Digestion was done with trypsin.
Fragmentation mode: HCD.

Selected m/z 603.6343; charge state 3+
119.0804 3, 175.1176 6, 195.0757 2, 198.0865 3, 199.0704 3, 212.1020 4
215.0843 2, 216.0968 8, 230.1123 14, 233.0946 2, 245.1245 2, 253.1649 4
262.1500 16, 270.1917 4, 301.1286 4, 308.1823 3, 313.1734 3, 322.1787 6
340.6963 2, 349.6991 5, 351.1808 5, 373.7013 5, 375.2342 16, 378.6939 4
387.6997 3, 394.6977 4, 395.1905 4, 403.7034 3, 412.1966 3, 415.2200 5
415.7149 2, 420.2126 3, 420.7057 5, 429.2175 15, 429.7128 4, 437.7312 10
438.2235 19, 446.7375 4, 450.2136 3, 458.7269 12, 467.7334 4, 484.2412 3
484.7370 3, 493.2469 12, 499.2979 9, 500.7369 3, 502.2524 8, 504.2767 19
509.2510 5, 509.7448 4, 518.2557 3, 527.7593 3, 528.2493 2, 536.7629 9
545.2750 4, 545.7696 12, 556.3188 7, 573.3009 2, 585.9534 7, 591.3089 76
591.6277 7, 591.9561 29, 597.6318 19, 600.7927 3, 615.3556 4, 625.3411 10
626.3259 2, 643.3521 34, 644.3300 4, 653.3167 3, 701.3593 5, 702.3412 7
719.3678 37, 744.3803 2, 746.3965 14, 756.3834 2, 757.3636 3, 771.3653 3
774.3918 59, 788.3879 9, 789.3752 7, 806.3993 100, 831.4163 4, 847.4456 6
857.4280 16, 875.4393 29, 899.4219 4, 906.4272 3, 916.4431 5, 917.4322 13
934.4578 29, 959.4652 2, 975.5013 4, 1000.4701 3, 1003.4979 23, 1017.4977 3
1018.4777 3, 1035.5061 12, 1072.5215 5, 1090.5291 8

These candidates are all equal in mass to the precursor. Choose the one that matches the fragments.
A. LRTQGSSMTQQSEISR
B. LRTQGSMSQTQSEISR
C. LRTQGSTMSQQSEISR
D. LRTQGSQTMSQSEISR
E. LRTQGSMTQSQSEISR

Pick E, LRTQGSMTQSQSEISR.

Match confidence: near certain
Assigned peaks: 806.3993 y(7) | 591.3089 y(5) | 774.3918 b(7) | 719.3678 y(6) | 643.3521 b(6) | 875.4393 b(8) | 934.4578 y(8) | 1003.4979 b(9) | 438.2235 b(8)²⁺ | 504.2767 y(4) | 597.6318 precursor-H2O³⁺ | 262.1500 y(2) | 375.2342 y(3) | 857.4280 b(8)-H2O | 429.2175 b(8)-H2O²⁺ | 746.3965 a(7) | 230.1123 int(TQ) | 917.4322 y(8)-NH3 | 1035.5061 y(9) | 545.7696 b(10)²⁺ | 493.2469 b(9)-H2O²⁺ | 458.7269 y(8)-H2O²⁺ | 625.3411 b(6)-H2O | 499.2979 b(4) | 536.7629 b(10)-H2O²⁺ | 788.3879 y(7)-H2O | 216.0968 int(QS) | 502.2524 b(9)²⁺ | 1090.5291 b(10) | 556.3188 b(5) | 702.3412 y(6)-NH3 | 789.3752 y(7)-NH3 | 175.1176 y(1) | 847.4456 a(8) | 322.1787 b(6)²⁺ | 351.1808 y(6)-H2O²⁺ | 916.4431 y(8)-H2O | 701.3593 y(6)-H2O | 509.2510 y(9)-H2O²⁺ | 1072.5215 b(10)-H2O | 509.7448 y(9)-NH3²⁺ | 429.7128 b(8)-NH3²⁺ | 378.6939 b(7)-H2O²⁺ | 270.1917 b(2) | 394.6977 y(7)-H2O²⁺ | 467.7334 y(8)²⁺ | 253.1649 b(2)-NH3 | 975.5013 a(9) | 212.1020 int(TQ-H2O) | 395.1905 y(7)-NH3²⁺ | 615.3556 a(6) | 387.6997 b(7)²⁺ | 1018.4777 y(9)-NH3 | 518.2557 y(9)²⁺ | 403.7034 y(7)²⁺ | 653.3167 b(12)²⁺ | 1017.4977 y(9)-H2O | 198.0865 int(QS-H2O) | 600.7927 b(11)-H2O²⁺ | 313.1734 b(6)-H2O²⁺ | 757.3636 b(7)-NH3 | 756.3834 b(7)-H2O | 245.1245 y(2)-NH3 | 233.0946 int(MT) | 215.0843 int(MT-H2O) | 573.3009 y(5)-H2O | 626.3259 b(6)-NH3